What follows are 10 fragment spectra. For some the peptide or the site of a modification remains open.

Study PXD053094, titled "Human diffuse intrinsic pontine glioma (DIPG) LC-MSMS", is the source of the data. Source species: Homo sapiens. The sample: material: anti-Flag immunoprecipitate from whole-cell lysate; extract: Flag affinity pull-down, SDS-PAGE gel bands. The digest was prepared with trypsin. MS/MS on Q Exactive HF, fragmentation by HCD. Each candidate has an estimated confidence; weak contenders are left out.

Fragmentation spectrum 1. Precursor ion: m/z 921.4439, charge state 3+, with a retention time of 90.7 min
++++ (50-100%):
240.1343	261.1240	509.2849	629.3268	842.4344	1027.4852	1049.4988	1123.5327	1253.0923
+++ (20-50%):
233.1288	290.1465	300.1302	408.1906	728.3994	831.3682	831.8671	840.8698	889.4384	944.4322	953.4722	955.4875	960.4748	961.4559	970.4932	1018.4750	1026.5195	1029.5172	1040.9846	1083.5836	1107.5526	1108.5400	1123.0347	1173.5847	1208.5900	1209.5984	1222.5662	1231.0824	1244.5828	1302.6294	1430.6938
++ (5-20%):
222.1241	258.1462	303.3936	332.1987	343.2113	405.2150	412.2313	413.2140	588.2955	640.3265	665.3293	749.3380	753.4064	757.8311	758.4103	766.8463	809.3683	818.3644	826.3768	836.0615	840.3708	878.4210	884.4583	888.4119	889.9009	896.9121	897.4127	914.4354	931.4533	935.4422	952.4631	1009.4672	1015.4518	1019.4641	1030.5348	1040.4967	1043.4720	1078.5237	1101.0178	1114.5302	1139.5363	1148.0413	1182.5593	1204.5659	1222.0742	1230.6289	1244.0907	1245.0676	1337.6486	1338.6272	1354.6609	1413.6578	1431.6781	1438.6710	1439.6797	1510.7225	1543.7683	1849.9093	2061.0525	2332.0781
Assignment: EKPYFPIPEEYTFIQNVPLEDR plus a potassium ion in place of a proton (+37.956 Da), site not determined
Estimated probability: 0.90
Taxon: Homo sapiens
Identified fragments: 240.1343 is b(2)-H2O | 258.1462 is b(2) | 290.1465 is y(2) | 408.1906 is internal PYF | 413.2140 is y(7)-NH3++ | 629.3268 is y(5) | 665.3293 is b(5) | 728.3994 is y(6) | 757.8311 is b(12)-H2O++ | 766.8463 is b(12)++ | 831.3682 is y(13)++ | 831.8671 is b(13)-NH3++ | 840.3708 is b(13)++ | 840.8698 is b(13)++ 13C | 842.4344 is y(7) | 888.4119 is b(14)-NH3++ | 896.9121 is b(14)++ | 897.4127 is b(14)++ 13C | 935.4422 is y(15)-H2O++ | 944.4322 is y(15)++ | 953.4722 is y(8)-NH3 | 955.4875 is b(8)-NH3 | 970.4932 is y(8) | 1009.4672 is b(16)-NH3++ | 1040.4967 is y(17)-H2O++ | 1040.9846 is y(17)-NH3++ | 1049.4988 is y(17)++ | 1083.5836 is y(9) | 1114.5302 is y(18)-NH3++ | 1123.0347 is y(18)++ | 1123.5327 is y(18)++ 13C | 1204.5659 is y(19)++ | 1230.6289 is y(10) | 1244.0907 is y(20)-H2O++ | 1244.5828 is y(20)-NH3++ | 1253.0923 is y(20)++

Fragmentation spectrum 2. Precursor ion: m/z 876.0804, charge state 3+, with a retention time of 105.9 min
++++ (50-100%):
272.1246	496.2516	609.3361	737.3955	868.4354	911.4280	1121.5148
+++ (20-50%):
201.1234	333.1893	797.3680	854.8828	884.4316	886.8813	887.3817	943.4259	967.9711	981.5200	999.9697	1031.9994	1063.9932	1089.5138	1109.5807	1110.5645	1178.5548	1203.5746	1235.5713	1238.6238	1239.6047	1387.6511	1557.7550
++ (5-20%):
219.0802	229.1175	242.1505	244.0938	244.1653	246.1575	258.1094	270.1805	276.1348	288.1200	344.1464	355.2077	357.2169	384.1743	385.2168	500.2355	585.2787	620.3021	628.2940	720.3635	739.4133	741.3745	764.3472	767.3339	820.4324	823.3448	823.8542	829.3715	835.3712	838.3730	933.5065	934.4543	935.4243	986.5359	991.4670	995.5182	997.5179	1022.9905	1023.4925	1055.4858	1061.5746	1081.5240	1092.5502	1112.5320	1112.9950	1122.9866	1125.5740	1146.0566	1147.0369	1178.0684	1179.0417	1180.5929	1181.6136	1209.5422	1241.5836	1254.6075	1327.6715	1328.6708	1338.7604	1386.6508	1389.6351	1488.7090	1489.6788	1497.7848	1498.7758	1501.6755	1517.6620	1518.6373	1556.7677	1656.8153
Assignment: GVDLDQLLDM[+15.9949]SYEQLMQLYSAR and a sodium ion in place of a proton (+21.982 Da), position not fixed by the fragments
Estimated probability: 0.90
Taxon: Homo sapiens
Identified fragments: 201.1234 is internal DL-CO | 229.1175 is internal DL | 242.1505 is internal QL | 244.0938 is internal DQ | 246.1575 is y(2) | 258.1094 is internal EQ | 272.1246 is b(3) | 333.1893 is y(3) | 344.1464 is internal DLD | 496.2516 is y(4) | 500.2355 is b(5) | 609.3361 is y(5) | 628.2940 is b(6) | 720.3635 is y(6)-NH3 | 737.3955 is y(6) | 741.3745 is b(7) | 854.8828 is y(14)-CH4SO++ | 868.4354 is y(7) | 886.8813 is y(14)++ | 887.3817 is y(14)++ 13C | 911.4280 is y(15)-CH4SO++ | 943.4259 is y(15)++ | 967.9711 is y(16)-CH4SO++ | 981.5200 is y(8) | 991.4670 is b(9) | 999.9697 is y(16)++ | 1031.9994 is y(17)-CH4SO++ | 1055.4858 is y(17)-NH3++ | 1063.9932 is y(17)++ | 1089.5138 is y(18)-CH4SO++ | 1092.5502 is y(9)-NH3 | 1109.5807 is y(9) | 1112.9950 is y(18)-NH3++ | 1121.5148 is y(18)++ | 1203.5746 is y(20)-CH4SO++ | 1235.5713 is y(20)++ | 1238.6238 is y(10) | 1488.7090 is y(12) | 1517.6620 is b(13)

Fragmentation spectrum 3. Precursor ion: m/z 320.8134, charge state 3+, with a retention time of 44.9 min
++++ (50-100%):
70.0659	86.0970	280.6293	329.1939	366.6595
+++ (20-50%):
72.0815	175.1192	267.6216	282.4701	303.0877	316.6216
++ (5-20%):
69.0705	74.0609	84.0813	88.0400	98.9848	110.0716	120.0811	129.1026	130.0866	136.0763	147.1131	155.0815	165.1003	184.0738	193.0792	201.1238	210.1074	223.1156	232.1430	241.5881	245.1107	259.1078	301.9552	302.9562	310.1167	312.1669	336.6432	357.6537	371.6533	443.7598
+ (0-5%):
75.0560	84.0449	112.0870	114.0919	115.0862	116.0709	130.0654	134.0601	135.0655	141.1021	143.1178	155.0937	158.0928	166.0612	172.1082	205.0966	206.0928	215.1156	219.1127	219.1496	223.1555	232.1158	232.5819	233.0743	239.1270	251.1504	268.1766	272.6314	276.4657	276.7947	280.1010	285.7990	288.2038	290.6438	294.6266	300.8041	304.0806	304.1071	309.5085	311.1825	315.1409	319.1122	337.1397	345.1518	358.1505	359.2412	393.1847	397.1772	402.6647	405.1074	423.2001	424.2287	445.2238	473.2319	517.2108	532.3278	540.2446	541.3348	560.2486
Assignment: DIIHDPGR plus a calcium ion in place of two protons (+37.947 Da), site not determined
Estimated probability: 0.90
Taxon: Homo sapiens
Identified fragments: 70.0659 is imm P | 86.0970 is imm L/I | 88.0400 is a(1) | 110.0716 is imm H | 112.0870 is imm R-NH3 | 155.0815 is internal PG | 158.0928 is y(1)-NH3 | 165.1003 is y(3)++ | 175.1192 is y(1) | 201.1238 is a(2) | 215.1156 is y(2)-NH3 | 223.1555 is internal IH-CO | 232.1430 is y(2) | 232.5819 is y(4)-H2O++ | 233.0743 is y(4)-NH3++ | 241.5881 is y(4)++ | 251.1504 is internal IH | 282.4701 is y(7)+++ | 310.1167 is y(5)++ | 311.1825 is y(3)-H2O | 312.1669 is y(3)-NH3 | 316.6216 is b(5)++ | 329.1939 is y(3) | 357.6537 is y(6)-H2O++ | 366.6595 is y(6)++ | 423.2001 is y(7)++ | 517.2108 is internal IIHD[+37.9469]

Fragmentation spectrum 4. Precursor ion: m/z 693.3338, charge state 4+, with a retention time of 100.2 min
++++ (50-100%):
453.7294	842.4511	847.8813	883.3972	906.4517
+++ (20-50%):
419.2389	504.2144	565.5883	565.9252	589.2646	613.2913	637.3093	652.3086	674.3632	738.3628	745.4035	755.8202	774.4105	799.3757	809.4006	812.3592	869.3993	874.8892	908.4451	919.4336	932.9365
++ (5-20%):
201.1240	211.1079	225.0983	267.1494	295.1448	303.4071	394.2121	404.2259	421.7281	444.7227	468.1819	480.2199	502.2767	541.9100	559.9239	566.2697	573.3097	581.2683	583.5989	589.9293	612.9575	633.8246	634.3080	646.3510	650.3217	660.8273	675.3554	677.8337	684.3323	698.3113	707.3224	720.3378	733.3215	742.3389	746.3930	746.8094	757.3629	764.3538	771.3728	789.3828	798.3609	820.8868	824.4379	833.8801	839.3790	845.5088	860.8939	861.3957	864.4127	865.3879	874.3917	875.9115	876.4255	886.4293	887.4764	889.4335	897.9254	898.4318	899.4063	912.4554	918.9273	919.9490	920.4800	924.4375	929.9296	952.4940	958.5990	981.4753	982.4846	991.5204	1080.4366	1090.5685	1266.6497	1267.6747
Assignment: HSQDLAFLSMLNDIAAVPATAM[+15.9949]PFR + a potassium ion in place of a proton (+37.956 Da) (site open)
Estimated probability: 0.90
Taxon: Homo sapiens
Identified fragments: 201.1240 is internal LS | 225.0983 is b(2) | 419.2389 is y(3) | 421.7281 is y(8)-CH4SO++ | 444.7227 is y(8)-H2O++ | 453.7294 is y(8)++ | 468.1819 is b(4) | 502.2767 is y(4)-CH4SO | 566.2697 is y(4) | 573.3097 is y(5)-CH4SO | 581.2683 is b(5) | 637.3093 is y(5) | 652.3086 is b(6) | 674.3632 is y(6)-CH4SO | 707.3224 is y(13)++ | 720.3378 is y(6)-H2O | 738.3628 is y(6) | 746.8094 is b(13)-H2O++ | 755.8202 is b(13)++ | 764.3538 is y(14)++ | 771.3728 is a(7) | 799.3757 is b(7) | 809.4006 is y(7) | 812.3592 is b(14)++ | 820.8868 is y(15)++ | 839.3790 is b(15)-NH3++ | 842.4511 is y(8)-CH4SO | 847.8813 is b(15)++ | 874.3917 is b(16)-H2O++ | 874.8892 is b(16)-NH3++ | 883.3972 is b(16)++ | 886.4293 is y(16)++ | 889.4335 is y(8)-NH3 | 906.4517 is y(8) | 912.4554 is b(8) | 924.4375 is b(17)-NH3++ | 929.9296 is y(17)++ | 932.9365 is b(17)++ | 981.4753 is b(18)++

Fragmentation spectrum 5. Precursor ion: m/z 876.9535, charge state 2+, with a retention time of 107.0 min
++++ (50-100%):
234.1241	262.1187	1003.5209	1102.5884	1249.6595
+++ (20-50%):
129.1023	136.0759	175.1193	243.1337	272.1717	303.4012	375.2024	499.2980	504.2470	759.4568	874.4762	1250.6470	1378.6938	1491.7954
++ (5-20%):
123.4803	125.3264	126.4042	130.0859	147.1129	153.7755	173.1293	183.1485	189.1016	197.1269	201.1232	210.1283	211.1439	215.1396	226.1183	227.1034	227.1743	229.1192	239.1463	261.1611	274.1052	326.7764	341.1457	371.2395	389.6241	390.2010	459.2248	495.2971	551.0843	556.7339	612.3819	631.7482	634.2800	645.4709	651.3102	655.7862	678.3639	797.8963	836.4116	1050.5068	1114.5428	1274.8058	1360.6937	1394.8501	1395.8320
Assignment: [+57.0215]-GFLEFVEDFIQVPR
Estimated probability: 0.70
Identified fragments: 175.1193 is y(1) | 197.1269 is internal VP | 201.1232 is internal VE-CO | 215.1396 is internal LE-CO | 229.1192 is internal VE | 234.1241 is a(2) | 243.1337 is internal LE | 261.1611 is internal FL | 262.1187 is b(2) | 272.1717 is y(2) | 371.2395 is y(3) | 375.2024 is b(3) | 390.2010 is internal FLE | 499.2980 is y(4) | 504.2470 is b(4) | 612.3819 is y(5) | 651.3102 is b(5) | 759.4568 is y(6) | 874.4762 is y(7) | 1003.5209 is y(8) | 1102.5884 is y(9) | 1249.6595 is y(10) | 1360.6937 is y(11)-H2O | 1378.6938 is y(11) | 1491.7954 is y(12)

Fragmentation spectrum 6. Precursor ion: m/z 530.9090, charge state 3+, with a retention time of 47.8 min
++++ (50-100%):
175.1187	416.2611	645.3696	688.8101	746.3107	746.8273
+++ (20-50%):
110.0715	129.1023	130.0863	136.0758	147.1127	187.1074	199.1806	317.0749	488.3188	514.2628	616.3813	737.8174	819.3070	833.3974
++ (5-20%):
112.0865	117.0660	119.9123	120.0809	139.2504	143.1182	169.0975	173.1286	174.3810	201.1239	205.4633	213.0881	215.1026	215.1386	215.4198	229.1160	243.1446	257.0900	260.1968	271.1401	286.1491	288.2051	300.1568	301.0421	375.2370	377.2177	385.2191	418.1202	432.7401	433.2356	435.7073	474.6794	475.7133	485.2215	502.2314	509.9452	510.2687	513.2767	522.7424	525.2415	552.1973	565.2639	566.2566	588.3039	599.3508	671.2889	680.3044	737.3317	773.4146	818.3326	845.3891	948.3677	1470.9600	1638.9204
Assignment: VDNDENEHQLSLR and a sodium ion in place of a proton (+21.982 Da), position not fixed by the fragments
Estimated probability: 0.90
Taxon: Homo sapiens
Identified fragments: 110.0715 is imm H | 112.0865 is imm R-NH3 | 175.1187 is y(1) | 187.1074 is a(2) | 215.1026 is b(2) | 288.2051 is y(2) | 375.2370 is y(3) | 377.2177 is y(6)++ | 432.7401 is y(7)-H2O++ | 433.2356 is y(7)-NH3++ | 488.3188 is y(4) | 525.2415 is precursor-NH3+++ | 552.1973 is b(9)++ | 599.3508 is y(5)-NH3 | 616.3813 is y(5) | 680.3044 is y(11)-NH3++ | 688.8101 is y(11)++ | 737.3317 is y(12)-H2O++ | 737.8174 is y(12)-NH3++ | 746.3107 is y(12)++

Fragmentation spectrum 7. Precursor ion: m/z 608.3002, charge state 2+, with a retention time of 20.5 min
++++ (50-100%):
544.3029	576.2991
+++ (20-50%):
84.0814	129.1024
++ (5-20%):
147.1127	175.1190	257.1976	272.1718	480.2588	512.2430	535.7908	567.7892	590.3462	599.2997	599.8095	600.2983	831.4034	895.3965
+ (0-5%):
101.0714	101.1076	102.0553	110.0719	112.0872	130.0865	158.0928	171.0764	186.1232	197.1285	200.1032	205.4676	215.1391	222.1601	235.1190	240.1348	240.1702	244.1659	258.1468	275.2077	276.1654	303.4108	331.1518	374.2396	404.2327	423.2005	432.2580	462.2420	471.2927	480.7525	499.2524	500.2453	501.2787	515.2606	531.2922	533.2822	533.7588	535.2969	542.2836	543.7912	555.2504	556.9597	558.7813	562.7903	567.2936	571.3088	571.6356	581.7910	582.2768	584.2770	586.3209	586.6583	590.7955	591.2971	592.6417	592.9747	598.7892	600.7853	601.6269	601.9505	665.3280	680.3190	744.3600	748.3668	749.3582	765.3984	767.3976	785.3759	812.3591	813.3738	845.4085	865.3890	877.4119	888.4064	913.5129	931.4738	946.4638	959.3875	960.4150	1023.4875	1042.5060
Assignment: KKMM[+31.9898]EIM[+15.9949]TR
Estimated probability: 0.25
Alternative assignments: KKM[+31.9898]MEIM[+15.9949]TR (prob. 0.10)
Identified fragments, taking the likeliest candidate: 84.0814 is imm K-NH3 | 101.1076 is a(1) | 102.0553 is imm E | 112.0872 is imm R-NH3 | 158.0928 is y(1)-NH3 | 175.1190 is y(1) | 240.1702 is b(2)-NH3 | 257.1976 is b(2) | 276.1654 is y(2) | 423.2005 is y(3) | 512.2430 is b(8)-H2O++ | 576.2991 is precursor-CH4SO++ | 599.2997 is precursor-H2O++ | 665.3280 is y(5) | 680.3190 is b(5) | 895.3965 is y(7)-CH4SO | 959.3875 is y(7)

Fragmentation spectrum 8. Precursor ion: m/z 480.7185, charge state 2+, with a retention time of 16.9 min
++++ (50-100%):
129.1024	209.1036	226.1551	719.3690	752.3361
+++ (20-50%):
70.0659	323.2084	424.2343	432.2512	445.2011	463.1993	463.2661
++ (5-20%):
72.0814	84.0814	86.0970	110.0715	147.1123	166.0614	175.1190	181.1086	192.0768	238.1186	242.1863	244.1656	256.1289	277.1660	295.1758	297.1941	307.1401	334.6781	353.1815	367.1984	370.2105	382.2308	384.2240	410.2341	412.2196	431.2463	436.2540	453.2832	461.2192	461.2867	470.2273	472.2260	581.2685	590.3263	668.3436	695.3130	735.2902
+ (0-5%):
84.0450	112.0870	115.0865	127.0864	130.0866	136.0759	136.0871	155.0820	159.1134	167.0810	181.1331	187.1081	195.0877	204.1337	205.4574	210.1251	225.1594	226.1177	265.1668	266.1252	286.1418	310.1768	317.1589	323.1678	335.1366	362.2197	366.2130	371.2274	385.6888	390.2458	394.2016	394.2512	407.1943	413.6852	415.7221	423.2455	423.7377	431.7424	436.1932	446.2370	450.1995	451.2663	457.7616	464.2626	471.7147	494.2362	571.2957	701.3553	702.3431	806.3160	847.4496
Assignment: AHGNSGM[+31.9898]VR
Estimated probability: 0.90
Elemental formula: C36H61N15O14S; Cleavages seen: 6 of 8; Taxon: Homo sapiens; Order not shown by the fragments: G6-V8
Identified fragments: 72.0814 is imm V | 110.0715 is imm H | 112.0870 is imm R-NH3 | 175.1190 is y(1) | 181.1086 is a(2) | 209.1036 is b(2) | 266.1252 is b(3) | 436.1932 is y(8)-H2O++ | 445.2011 is y(8)++ | 471.7147 is precursor-H2O++ | 494.2362 is y(4) | 581.2685 is y(5) | 695.3130 is y(6) | 752.3361 is y(7)

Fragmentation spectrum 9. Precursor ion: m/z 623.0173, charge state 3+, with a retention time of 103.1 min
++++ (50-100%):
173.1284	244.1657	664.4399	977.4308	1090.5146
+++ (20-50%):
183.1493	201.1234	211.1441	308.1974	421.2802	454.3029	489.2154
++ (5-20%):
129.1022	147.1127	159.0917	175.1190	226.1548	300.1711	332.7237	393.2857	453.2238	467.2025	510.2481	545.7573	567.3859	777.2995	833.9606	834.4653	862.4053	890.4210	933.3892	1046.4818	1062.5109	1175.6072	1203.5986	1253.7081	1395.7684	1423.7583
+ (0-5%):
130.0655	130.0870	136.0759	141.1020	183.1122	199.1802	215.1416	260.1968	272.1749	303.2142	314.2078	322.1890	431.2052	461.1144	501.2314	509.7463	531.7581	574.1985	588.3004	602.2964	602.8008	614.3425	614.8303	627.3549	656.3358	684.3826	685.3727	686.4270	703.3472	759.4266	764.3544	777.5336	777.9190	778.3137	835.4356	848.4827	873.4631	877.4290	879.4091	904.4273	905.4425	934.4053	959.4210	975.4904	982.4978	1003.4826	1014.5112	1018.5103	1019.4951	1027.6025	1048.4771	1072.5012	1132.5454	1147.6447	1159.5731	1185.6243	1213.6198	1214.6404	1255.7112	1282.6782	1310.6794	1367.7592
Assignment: TVLWNPEDLIPLPIPK and a sodium ion in place of a proton (+21.982 Da), position not fixed by the fragments
Estimated probability: 0.90
Taxon: Homo sapiens
Identified fragments: 129.1022 is y(1)-H2O | 130.0870 is y(1)-NH3 | 147.1127 is y(1) | 159.0917 is imm W | 173.1284 is a(2) | 183.1122 is b(2)-H2O | 183.1493 is internal IP-CO | 201.1234 is b(2) | 211.1441 is internal IP | 226.1548 is y(2)-H2O | 244.1657 is y(2) | 272.1749 is internal LW-CO | 300.1711 is internal LW | 308.1974 is internal PLP | 314.2078 is b(3) | 332.7237 is y(6)++ | 421.2802 is internal IPLP | 454.3029 is y(4) | 567.3859 is y(5) | 627.3549 is y(11)++ | 664.4399 is y(6) | 684.3826 is y(12)++ | 777.5336 is y(7) | 833.9606 is y(14)++ | 834.4653 is y(14)++ 13C | 959.4210 is b(8)-H2O | 977.4308 is b(8) | 1027.6025 is y(9) | 1072.5012 is b(9)-H2O | 1090.5146 is b(9) | 1175.6072 is a(10) | 1203.5986 is b(10) | 1253.7081 is y(11) | 1367.7592 is y(12)

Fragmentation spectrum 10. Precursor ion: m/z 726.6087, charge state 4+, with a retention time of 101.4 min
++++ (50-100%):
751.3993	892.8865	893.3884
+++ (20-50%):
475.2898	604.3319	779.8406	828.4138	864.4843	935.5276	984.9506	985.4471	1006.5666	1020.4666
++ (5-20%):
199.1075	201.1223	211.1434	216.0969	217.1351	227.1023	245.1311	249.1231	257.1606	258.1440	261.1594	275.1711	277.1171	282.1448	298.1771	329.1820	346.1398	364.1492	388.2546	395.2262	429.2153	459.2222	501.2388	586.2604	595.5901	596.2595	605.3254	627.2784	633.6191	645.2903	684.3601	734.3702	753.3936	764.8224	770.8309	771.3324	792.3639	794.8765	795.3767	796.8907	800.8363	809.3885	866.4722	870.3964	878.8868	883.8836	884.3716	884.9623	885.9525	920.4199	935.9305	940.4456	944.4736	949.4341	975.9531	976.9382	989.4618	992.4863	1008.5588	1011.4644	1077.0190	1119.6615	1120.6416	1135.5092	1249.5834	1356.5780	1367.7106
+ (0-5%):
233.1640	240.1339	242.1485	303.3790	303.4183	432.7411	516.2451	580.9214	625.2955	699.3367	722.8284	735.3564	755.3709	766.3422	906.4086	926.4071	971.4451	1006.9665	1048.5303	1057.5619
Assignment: SPLMSEFQSQISSNPELAAIFESIQK and a sodium ion in place of a proton (+21.982 Da), position not fixed by the fragments
Estimated probability: 0.90
Taxon: Homo sapiens
Identified fragments: 201.1223 is internal IS | 211.1434 is internal PL | 216.0969 is internal QS | 217.1351 is internal LM-CO | 233.1640 is internal IF-CO | 242.1485 is internal QI | 245.1311 is internal LM | 249.1231 is internal EF-CO | 257.1606 is y(2)-H2O | 258.1440 is y(2)-NH3 | 261.1594 is internal IF | 275.1711 is y(2) | 277.1171 is internal EF | 298.1771 is b(3) | 329.1820 is internal SQI | 346.1398 is internal SEF-H2O | 364.1492 is internal SEF | 388.2546 is y(3) | 429.2153 is b(4) | 432.7411 is y(7)++ | 475.2898 is y(4) | 516.2451 is b(5) | 604.3319 is y(5) | 627.2784 is b(6)-H2O | 645.2903 is b(6) | 684.3601 is y(12)++ | 734.3702 is y(6)-NH3 | 751.3993 is y(6) | 792.3639 is b(7) | 828.4138 is y(15)++ | 864.4843 is y(7) | 884.9623 is y(16)++ | 920.4199 is b(8) | 935.5276 is y(8) | 992.4863 is y(18)++ | 1006.5666 is y(9) | 1119.6615 is y(10) | 1135.5092 is b(10) | 1367.7106 is y(12)